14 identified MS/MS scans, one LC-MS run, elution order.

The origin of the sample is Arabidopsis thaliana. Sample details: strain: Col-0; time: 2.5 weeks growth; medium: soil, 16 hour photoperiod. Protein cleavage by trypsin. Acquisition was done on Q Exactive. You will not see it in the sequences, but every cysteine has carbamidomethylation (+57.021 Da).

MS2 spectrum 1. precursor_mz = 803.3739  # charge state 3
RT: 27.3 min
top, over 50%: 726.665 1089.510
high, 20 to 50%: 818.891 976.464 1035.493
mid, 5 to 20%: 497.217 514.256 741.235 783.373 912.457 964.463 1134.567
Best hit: TEPEESVAESSQVATSNKEEEK
Reliability: 0.90
PTMs: none
Molecular formula: C97H158N26O45
Backbone bonds with an ion: 7 of 21
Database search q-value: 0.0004
Measured neutral mass: 2407.100 Da
Marked peaks:
y20 2+: 1089.510
y15 2+: 818.891
y18 2+: 976.464
y9: 1035.493
y8: 964.463
y10: 1134.567
y14 2+: 783.373

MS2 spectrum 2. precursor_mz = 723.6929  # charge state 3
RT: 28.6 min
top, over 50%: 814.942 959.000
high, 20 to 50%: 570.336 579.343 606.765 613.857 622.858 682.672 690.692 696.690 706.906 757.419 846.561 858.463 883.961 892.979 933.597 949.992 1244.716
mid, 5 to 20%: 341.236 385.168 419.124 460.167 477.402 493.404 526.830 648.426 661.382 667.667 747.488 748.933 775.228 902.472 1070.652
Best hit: ALRPPLVVSHSSPATDSSNM(+15.99)S
Reliability: 0.99
PTMs: oxidation on M20
Molecular formula: C90H149N27O33S
Backbone bonds with an ion: 13 of 20
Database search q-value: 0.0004
Measured neutral mass: 2168.057 Da
Marked peaks:
b16 2+: 814.942
b19 2+: 959.000
b12-H2O 2+: 613.857
b8: 846.561
b14 2+: 706.906
b17 2+: 858.463
b12: 1244.716
b12 2+: 622.858
b18-H2O 2+: 892.979
b11 2+: 579.343
b19-H2O 2+: 949.992
b9: 933.597
b15 2+: 757.419
b11-H2O 2+: 570.336
b3: 341.236
b7: 747.488
b10-H2O 2+: 526.830
b10: 1070.652
b6: 648.426

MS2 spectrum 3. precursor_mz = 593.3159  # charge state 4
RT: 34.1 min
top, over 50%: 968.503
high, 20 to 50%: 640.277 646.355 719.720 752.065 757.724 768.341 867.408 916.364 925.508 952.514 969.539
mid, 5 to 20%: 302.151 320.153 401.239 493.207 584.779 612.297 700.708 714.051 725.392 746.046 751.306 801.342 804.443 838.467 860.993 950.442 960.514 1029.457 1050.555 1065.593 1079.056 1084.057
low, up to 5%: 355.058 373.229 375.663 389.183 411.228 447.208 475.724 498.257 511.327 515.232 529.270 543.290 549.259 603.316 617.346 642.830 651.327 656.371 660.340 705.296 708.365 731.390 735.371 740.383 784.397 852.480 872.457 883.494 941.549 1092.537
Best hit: VNGYSEIEREKLNLINSTYK
Reliability: 0.99
PTMs: none
Molecular formula: C104H168N28O35
Backbone bonds with an ion: 14 of 19
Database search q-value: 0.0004
Measured neutral mass: 2369.234 Da
Marked peaks:
y18 3+: 719.720
y16 3+: 646.355
y8: 952.514
y19 3+: 757.724
y15 2+: 925.508
y14 2+: 860.993
y6: 725.392
y5: 612.297
y16-NH3 2+: 960.514
y9: 1065.593
y7: 838.467
y13 2+: 804.443
y17 2+: 1050.555
y17 3+: 700.708
y18 2+: 1079.056
y4: 498.257
y14-NH3 2+: 852.480
y6-NH3: 708.365
int EREK: 543.290
y15 3+: 617.346
y3: 411.228

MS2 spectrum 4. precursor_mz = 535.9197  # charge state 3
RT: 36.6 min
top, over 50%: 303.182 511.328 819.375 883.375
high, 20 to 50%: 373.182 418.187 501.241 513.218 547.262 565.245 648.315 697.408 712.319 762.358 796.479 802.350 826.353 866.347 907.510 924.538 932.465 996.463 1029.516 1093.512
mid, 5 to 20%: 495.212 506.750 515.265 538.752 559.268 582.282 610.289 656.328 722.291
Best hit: VYYSPLGNFM(+15.99)DQR
Reliability: 0.99
PTMs: oxidation on M10
Molecular formula: C72H104N18O22S
Backbone bonds with an ion: 7 of 12
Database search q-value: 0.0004
Measured neutral mass: 1604.737 Da
Marked peaks:
y7: 883.375
y7-CH4SO: 819.375
y2: 303.182
y4: 565.245
y9 2+: 547.262
y5: 712.319
y7-NH3: 866.347
y9-CH4SO: 1029.516
y8: 996.463
y5-CH4SO: 648.315
y9: 1093.512
y8-CH4SO: 932.465
y6-CH4SO: 762.358
y6: 826.353
y9-NH3 2+: 538.752
y9-CH4SO 2+: 515.265
b5: 610.289

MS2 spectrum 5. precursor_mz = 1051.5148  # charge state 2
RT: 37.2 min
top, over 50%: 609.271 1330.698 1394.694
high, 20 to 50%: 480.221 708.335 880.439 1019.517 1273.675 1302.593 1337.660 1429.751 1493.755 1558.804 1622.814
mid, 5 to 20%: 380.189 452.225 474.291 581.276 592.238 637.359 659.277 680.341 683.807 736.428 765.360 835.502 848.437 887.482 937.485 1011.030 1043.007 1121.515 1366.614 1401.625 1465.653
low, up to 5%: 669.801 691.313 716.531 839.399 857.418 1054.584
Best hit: NDIHEVGPM(+15.99)EEVVYDLVK
Reliability: 0.99
PTMs: oxidation on M9
Molecular formula: C92H144N22O32S
Backbone bonds with an ion: 9 of 17
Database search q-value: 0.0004
Measured neutral mass: 2101.015 Da
Marked peaks:
y12: 1394.694
y12-CH4SO: 1330.698
b5: 609.271
precursor-CH4SO 2+: 1019.517
b6: 708.335
y13: 1493.755
y11: 1337.660
y14: 1622.814
y14-CH4SO: 1558.804
b4: 480.221
y15 2+: 880.439
y11-CH4SO: 1273.675
a6: 680.341
b7: 765.360
b12 2+: 683.807
y5: 637.359
precursor-NH3 2+: 1043.007
y4: 474.291
b13: 1465.653
y6: 736.428
b12: 1366.614
y15-CH4SO 2+: 848.437
b5-NH3: 592.238
y7: 835.502
a4: 452.225
b6-NH3: 691.313

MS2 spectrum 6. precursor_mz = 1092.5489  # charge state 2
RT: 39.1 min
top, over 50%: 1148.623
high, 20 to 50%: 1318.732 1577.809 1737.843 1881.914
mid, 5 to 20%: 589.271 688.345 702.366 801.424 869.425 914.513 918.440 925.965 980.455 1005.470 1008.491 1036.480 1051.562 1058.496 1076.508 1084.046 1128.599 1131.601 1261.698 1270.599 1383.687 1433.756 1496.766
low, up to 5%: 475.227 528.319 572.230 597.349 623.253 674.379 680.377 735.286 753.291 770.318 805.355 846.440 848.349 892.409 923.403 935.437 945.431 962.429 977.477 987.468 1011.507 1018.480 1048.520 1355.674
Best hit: YGLLCGSDGLPHLIVNGDQR
Reliability: 0.99
PTMs: only the fixed ones
Molecular formula: C94H150N28O30S
Backbone bonds with an ion: 14 of 19
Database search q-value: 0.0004
Measured neutral mass: 2183.083 Da
Marked peaks:
y10: 1148.623
y15: 1577.809
y16: 1737.843
y12: 1318.732
b18: 1881.914
b14: 1496.766
y6: 688.345
y7: 801.424
precursor-NH3 2+: 1084.046
b13: 1383.687
y5: 589.271
b12: 1270.599
y13: 1433.756
y8: 914.513
y17 2+: 925.965
y11: 1261.698
y9: 1051.562
y16 2+: 869.425
y10-NH3: 1131.601
b10: 1036.480
a10: 1008.491
y4: 475.227
b9: 923.403
b10-H2O: 1018.480
b16-H2O 2+: 846.440

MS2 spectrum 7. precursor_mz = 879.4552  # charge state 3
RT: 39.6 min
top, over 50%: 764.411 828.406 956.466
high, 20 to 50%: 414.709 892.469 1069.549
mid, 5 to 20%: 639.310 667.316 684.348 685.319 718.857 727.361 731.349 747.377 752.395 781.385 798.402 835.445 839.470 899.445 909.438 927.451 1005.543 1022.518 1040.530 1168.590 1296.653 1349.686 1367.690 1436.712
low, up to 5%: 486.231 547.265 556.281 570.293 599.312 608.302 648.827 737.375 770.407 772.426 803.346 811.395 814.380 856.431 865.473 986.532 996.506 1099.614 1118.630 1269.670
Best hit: EAQINEIELQQASLLGAPPSPM(+15.99)QR
Reliability: 0.99
PTMs: oxidation on M22
Molecular formula: C112H186N32O39S
Backbone bonds with an ion: 14 of 23
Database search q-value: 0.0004
Measured neutral mass: 2635.344 Da
Marked peaks:
y7: 828.406
y7-CH4SO: 764.411
y9: 956.466
y9-CH4SO: 892.469
y7 2+: 414.709
y10: 1069.549
b8: 927.451
y6: 731.349
b9: 1040.530
b6-H2O: 667.316
b10: 1168.590
y8: 899.445
b7: 798.402
b6: 685.319
b13-H2O: 1436.712
b12: 1367.690
y8-CH4SO: 835.445
b8-H2O: 909.438
b7-NH3: 781.385
b12-H2O: 1349.686
b9-H2O: 1022.518
b11: 1296.653
y12: 1269.670
y4: 547.265
y11-CH4SO: 1118.630
b5: 556.281
a7: 770.407

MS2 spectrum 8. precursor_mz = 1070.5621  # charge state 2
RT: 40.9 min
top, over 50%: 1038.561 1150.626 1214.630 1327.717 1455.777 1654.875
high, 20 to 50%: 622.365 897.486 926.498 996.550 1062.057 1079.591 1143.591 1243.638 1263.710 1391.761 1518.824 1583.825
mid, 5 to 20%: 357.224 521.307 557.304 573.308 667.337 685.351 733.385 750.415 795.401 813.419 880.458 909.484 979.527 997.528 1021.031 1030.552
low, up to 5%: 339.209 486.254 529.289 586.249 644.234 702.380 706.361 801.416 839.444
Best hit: VKEEAQQLAM(+15.99)VFQTVGAFK
Reliability: 0.99
PTMs: oxidation on M10
Molecular formula: C96H154N24O29S
Backbone bonds with an ion: 12 of 18
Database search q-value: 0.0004
Measured neutral mass: 2139.110 Da
Marked peaks:
precursor-CH4SO 2+: 1038.561
y11: 1214.630
y12: 1327.717
y13: 1455.777
y11-CH4SO: 1150.626
y15: 1654.875
y8: 897.486
y10: 1143.591
y10-CH4SO: 1079.591
y9: 996.550
y12-CH4SO: 1263.710
y14: 1583.825
b8: 926.498
precursor-NH3 2+: 1062.057
y6: 622.365
b11: 1243.638
b7: 813.419
y7: 750.415
b6: 685.351
y5: 521.307
b9: 997.528
b9-H2O: 979.527
y18 2+: 1021.031
y7-NH3: 733.385
y8-NH3: 880.458
b6-H2O: 667.337
b7-H2O: 795.401
b8-NH3: 909.484
b4: 486.254
b3-H2O: 339.209
b14-H2O 2+: 801.416

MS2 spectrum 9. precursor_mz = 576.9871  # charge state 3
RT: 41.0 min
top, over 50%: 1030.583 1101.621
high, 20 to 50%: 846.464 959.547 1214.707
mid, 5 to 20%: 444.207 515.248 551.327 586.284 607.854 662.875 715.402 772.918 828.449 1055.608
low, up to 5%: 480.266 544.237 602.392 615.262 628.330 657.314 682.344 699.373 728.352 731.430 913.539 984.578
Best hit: ENVTAALAGDNLRTRK
Reliability: 0.90
PTMs: none
Molecular formula: C71H125N25O25
Backbone bonds with an ion: 5 of 15
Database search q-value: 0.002
Measured neutral mass: 1727.939 Da
Marked peaks:
y9: 1030.583
y11: 1214.707
y8: 959.547
b4: 444.207
b5: 515.248
b6: 586.284
y11 2+: 607.854
b7: 699.373
y8 2+: 480.266
b7-NH3: 682.344

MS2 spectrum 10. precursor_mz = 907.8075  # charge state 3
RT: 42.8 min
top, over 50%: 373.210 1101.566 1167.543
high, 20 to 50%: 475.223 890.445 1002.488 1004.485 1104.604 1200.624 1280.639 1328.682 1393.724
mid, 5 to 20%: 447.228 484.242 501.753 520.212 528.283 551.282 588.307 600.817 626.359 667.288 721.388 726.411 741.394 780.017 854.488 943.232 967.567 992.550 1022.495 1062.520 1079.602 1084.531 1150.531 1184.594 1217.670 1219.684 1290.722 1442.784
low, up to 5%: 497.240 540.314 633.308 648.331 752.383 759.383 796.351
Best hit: (-17.03)-QTYVLDKNGVVQLIYNNQFQPEK
Reliability: 0.99
PTMs: cyclisation to pyroglutamate on the N-terminus
Molecular formula: C124H189N31O38
Backbone bonds with an ion: 12 of 22
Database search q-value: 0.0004
Measured neutral mass: 2720.401 Da
Marked peaks:
y9: 1167.543
b10: 1101.566
y3: 373.210
y8: 1004.485
y10: 1280.639
b12: 1328.682
b9: 1002.488
b4: 475.223
b11: 1200.624
y11: 1393.724
y7: 890.445
b13 2+: 721.388
a4: 447.228
b10-NH3: 1084.531
b10 2+: 551.282
y4-NH3: 484.242
b5: 588.307
y9-NH3: 1150.531
b11 2+: 600.817
b9 2+: 501.753
y5: 648.331
y12-H2O 2+: 752.383

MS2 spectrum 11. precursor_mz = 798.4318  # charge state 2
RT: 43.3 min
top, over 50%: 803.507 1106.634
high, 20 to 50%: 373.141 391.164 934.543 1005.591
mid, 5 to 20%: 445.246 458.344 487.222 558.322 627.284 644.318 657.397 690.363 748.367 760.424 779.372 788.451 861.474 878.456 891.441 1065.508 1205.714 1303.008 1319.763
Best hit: EFNVTAMPTFVLVK
Reliability: 0.90
PTMs: none
Molecular formula: C75H118N16O20S
Backbone bonds with an ion: 7 of 13
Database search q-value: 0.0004
Measured neutral mass: 1594.849 Da
Marked peaks:
y10: 1106.634
y7: 803.507
y9: 1005.591
y8: 934.543
b3: 391.164
y11: 1205.714
int PTFV: 445.246
y12: 1319.763
y4: 458.344
b6-H2O: 644.318

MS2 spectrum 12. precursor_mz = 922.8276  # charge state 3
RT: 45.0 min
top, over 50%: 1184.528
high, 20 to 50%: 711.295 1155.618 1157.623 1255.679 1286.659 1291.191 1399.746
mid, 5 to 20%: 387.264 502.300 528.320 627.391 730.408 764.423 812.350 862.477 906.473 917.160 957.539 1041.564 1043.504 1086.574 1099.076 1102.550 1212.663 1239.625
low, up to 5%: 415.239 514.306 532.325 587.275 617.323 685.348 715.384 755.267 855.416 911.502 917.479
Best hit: NAASLLDDKDPVKLEAENILDDLVR
Reliability: 0.99
PTMs: none
Molecular formula: C119H200N32O43
Backbone bonds with an ion: 15 of 24
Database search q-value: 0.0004
Measured neutral mass: 2765.461 Da
Marked peaks:
y10: 1157.623
y12: 1399.746
y22 2+: 1255.679
y11: 1286.659
y20 2+: 1155.618
y23 2+: 1291.191
y9: 1086.574
y19 2+: 1099.076
b10: 1043.504
y15 2+: 862.477
y8: 957.539
b12: 1239.625
y6: 730.408
y18 2+: 1041.564
precursor-NH3 3+: 917.160
y4: 502.300
y13 2+: 764.423
y5: 617.323
b7: 685.348

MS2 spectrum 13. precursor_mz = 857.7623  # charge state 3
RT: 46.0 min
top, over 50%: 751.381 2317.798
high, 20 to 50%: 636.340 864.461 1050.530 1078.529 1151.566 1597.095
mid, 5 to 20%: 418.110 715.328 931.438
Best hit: KNEEETSLFTQLTDALDFSQVR
Reliability: 0.90
PTMs: none
Molecular formula: C111H175N29O41
Backbone bonds with an ion: 6 of 21
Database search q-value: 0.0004
Measured neutral mass: 2570.265 Da
Marked peaks:
y6: 751.381
y10: 1151.566
y7: 864.461
y9: 1050.530
y5: 636.340
b8: 931.438

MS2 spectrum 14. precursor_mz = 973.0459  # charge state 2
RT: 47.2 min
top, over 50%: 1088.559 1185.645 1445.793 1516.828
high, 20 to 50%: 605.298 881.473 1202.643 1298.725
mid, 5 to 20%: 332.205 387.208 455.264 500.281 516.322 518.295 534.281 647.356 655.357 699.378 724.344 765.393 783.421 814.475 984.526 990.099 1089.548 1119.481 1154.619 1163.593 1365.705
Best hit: LAMLAFLGFVVQHNVTGK
Reliability: 0.90
PTMs: none
Molecular formula: C91H145N23O22S
Backbone bonds with an ion: 7 of 17
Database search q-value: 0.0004
Measured neutral mass: 1944.077 Da
Marked peaks:
y11: 1185.645
y13: 1445.793
y14: 1516.828
y12: 1298.725
y7-H2O: 765.393
y7: 783.421
y6: 655.357
int AMLA: 387.208
b5: 500.281
b6: 647.356
y5: 518.295